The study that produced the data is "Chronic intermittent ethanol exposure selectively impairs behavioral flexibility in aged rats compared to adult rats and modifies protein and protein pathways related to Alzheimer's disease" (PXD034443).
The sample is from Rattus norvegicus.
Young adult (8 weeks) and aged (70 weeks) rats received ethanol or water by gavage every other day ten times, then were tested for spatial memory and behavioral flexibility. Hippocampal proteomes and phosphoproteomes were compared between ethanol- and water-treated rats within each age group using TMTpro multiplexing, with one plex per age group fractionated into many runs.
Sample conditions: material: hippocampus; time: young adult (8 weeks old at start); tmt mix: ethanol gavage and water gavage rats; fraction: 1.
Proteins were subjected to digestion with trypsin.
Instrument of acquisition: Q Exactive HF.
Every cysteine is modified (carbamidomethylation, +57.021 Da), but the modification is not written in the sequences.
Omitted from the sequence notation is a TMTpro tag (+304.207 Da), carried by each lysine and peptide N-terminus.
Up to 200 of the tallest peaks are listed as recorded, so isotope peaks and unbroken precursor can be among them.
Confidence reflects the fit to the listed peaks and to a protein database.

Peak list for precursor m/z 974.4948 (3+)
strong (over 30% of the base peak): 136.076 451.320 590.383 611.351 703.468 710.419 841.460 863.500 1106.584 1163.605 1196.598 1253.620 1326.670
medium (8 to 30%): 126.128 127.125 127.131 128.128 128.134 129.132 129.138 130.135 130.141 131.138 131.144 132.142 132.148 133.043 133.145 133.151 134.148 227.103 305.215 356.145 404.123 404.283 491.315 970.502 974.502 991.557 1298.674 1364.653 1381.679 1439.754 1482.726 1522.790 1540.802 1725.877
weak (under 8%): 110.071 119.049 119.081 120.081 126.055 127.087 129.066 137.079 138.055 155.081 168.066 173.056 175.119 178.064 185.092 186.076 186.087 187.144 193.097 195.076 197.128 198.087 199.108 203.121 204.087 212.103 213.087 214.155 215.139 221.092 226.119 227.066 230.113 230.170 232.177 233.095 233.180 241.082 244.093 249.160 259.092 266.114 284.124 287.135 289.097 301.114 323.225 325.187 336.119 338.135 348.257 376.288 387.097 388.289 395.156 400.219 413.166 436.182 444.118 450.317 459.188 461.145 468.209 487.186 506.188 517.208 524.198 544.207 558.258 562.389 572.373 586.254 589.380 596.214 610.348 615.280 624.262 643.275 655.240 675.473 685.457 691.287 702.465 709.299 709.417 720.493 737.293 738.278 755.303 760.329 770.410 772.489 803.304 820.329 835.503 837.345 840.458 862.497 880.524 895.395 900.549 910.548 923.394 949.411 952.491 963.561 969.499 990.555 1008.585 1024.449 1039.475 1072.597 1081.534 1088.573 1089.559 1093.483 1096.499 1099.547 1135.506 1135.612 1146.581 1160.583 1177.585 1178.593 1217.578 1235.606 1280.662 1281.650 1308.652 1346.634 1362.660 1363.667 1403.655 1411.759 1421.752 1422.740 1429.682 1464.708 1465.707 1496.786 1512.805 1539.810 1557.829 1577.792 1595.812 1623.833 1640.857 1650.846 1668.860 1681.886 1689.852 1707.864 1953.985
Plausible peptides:
* VSVLCQDGYLTQGPEEMVCK | very high
PTMs: only the fixed ones | Calculated mass: 2920.4630 Da | Error: -0.1 ppm | Explained intensity: 87% | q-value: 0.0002 | Precursor neutral mass: 2920.463 Da | Stretches of unproven order: none
Ion assignments: reporter 126.128; int GP-CO 127.087; reporter 127.125; reporter 127.131; reporter 128.128; reporter 128.134; reporter 129.132; reporter 129.138; reporter 130.135; reporter 130.141; reporter 131.138; reporter 131.144; reporter 132.142; reporter 132.148; imm(C(cam)) 133.043; reporter 133.145; reporter 133.151; reporter 134.148; imm(Y) 136.076; imm(Y) 13C 137.079; int GP 155.081; int DG 173.056; int QG 186.087; int LT-CO 187.144; int GY-CO 193.097; int LT-H2O 197.128; int PE-CO 199.108; int TQ-H2O 212.103; int LT 215.139; int GY 221.092; int PE 227.103; int TQ 230.113; int EE-H2O 241.082; int QD 244.093; int EE 259.092; int GPE-H2O 266.114; int GPE 284.124; int TQG 287.135; int CQ 289.097; int QDG 301.114; intact tag 305.215; int DGY 336.119; int PEE-H2O 338.135; int PEE 356.145; a(1) 376.288; int LTQG 400.219; int CQD 404.123; b(1) 404.283; int GPEE 413.166; y(1) 451.320; int CQDG 461.145; int PEEM 487.186; b(2) 491.315; int LCQD 517.208; a(3) 562.389; b(3)-H2O 572.373; int PEEMV 586.254; b(3) 590.383; y(2) 611.351; a(4) 675.473; b(4)-H2O 685.457; b(4) 703.468; y(3) 710.419; a(5) 835.503; y(4) 841.460; b(5) 863.500; y(5)-H2O 952.491; a(6) 963.561; y(5) 970.502; b(6) 991.557; y(6)-H2O 1081.534; b(7)-H2O 1088.573; b(7)-NH3 1089.559; y(6) 1099.547; b(7) 1106.584; a(8) 1135.612; b(8)-NH3 1146.581; b(8) 1163.605; y(7) 1196.598; y(8)-H2O 1235.606; y(8) 1253.620; a(9) 1298.674; b(9)-H2O 1308.652; b(9) 1326.670; y(9)-H2O 1363.667; y(9)-NH3 1364.653; y(9) 1381.679; a(10) 1411.759; b(10)-H2O 1421.752; b(10) 1439.754; y(10)-H2O 1464.708; y(10)-H2O 13C 1465.707; y(10) 1482.726; a(11) 1512.805; b(11)-H2O 1522.790; b(11) 1540.802; y(11)-H2O 1577.792; y(11) 1595.812; a(12) 1640.857; b(12)-H2O 1650.846; b(12) 1668.860; b(13)-H2O 1707.864; b(13) 1725.877